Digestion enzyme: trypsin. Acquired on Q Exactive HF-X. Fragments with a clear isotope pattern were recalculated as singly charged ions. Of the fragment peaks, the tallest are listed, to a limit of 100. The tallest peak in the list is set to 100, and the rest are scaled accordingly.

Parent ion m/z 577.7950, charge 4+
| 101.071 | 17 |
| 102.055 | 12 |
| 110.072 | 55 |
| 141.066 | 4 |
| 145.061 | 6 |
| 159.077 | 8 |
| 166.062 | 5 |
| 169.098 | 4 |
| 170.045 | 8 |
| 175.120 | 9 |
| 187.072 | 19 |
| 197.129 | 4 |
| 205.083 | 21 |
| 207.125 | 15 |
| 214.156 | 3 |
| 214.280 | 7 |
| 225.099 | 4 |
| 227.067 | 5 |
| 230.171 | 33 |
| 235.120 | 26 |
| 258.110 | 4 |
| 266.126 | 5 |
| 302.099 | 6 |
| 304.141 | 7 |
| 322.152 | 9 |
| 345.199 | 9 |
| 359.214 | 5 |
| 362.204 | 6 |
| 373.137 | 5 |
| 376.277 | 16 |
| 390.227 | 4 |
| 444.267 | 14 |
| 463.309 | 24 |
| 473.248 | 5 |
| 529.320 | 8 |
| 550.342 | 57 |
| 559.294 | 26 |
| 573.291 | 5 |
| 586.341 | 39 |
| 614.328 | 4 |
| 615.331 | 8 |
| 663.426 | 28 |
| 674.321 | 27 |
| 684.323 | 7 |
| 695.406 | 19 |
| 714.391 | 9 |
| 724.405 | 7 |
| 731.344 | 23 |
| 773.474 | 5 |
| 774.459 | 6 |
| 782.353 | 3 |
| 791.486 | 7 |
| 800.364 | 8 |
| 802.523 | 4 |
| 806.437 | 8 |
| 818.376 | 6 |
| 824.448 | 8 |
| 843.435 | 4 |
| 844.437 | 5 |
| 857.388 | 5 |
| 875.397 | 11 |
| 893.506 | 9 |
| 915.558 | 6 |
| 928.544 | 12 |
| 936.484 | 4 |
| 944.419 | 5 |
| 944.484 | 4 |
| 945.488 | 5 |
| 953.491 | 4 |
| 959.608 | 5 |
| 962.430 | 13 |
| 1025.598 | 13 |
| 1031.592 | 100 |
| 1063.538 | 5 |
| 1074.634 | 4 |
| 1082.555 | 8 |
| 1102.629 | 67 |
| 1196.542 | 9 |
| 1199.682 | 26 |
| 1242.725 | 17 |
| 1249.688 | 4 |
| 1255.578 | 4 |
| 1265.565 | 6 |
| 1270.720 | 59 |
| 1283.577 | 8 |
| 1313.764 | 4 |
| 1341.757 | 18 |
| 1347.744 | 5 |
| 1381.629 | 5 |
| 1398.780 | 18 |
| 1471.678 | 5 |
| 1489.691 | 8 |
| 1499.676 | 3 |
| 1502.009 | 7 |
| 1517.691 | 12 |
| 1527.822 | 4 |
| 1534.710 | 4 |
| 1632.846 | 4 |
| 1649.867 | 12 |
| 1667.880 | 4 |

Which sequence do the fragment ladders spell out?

Neutral precursor mass: 2307.151 Da, from m/z 577.7950 at charge 4+.

Series: y; read from: C-terminus; start: water plus a proton (19.018):
y1 376.277: +357.259 = K(+229.16)
y2 463.309: +87.032 = S
y3 550.342: +87.033 = S
y4 663.426: +113.084 = L/I
y5 791.486: +128.060 = Q
y6 928.544: +137.058 = H
y7 1025.598: +97.054 = P
y9 1249.688: +224.090 = a gap (could be H + S, in either order)
The whole peptide (MH+) lies 1058.47 above the last y ion, matching an unread stretch

Here is the b series, read from the N-terminus and starting from a proton (1.007):
b1 345.199: +344.192 = D with the terminal +229.16
b2 444.267: +99.068 = V
b3 559.294: +115.027 = D
b4 674.321: +115.027 = D
b5 731.344: +57.023 = G
b6 818.376: +87.032 = S
b7 875.397: +57.021 = G
b8 962.430: +87.033 = S
b10 1196.542: +234.112 = a gap (could be A + Y, or F + S, or H + P, in either order)
b11 1283.577: +87.035 = S
b13 1517.691: +234.114 = a gap (could be A + Y, or F + S, or H + P, in either order)

The complement of y 1249.688 lies 97.05 from b 962.430: P
The complement of y 1249.688 lies 137.06 from b 1196.542: H

The peptide assignment is [TMT6plex]-DVDDGSGSPHSPHQLSSK[TMT6plex], for which the calculated mass is 2307.150 Da. The mass differences alone cannot distinguish L from I.

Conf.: 0.99
Peaks accounted for:
  376.277 y1+ +K[TMT6plex]
  463.309 y2+ +S
  550.342 y3+ +S
  663.426 y4+ +L
  791.486 y5+ +Q
  928.544 y6+ +H
  1025.598 y7+ +P
  1249.688 y9+ +HS
  345.199 b1+ +[TMT6plex]-D
  444.267 b2+ +V
  559.294 b3+ +D
  674.321 b4+ +D
  731.344 b5+ +G
  818.376 b6+ +S
  875.397 b7+ +G
  962.430 b8+ +S
  1196.542 b10+ +PH
  1283.577 b11+ +S
  1517.691 b13+ +PH
  773.474 y5-H2O+
  774.459 y5-NH3+
  800.364 b6-H2O+
  857.388 b7-H2O+
  944.419 b8-H2O+
  1265.565 b11-H2O+
  1499.676 b13-H2O+
  1255.578 a11+
  1489.691 a13+
  573.291 prec-H2O++++
  304.141 internal SPH-H2O
  322.152 internal SPH
  684.323 internal PHSPHQ
  101.071 imm Q
  110.072 imm H
  230.171 whole tag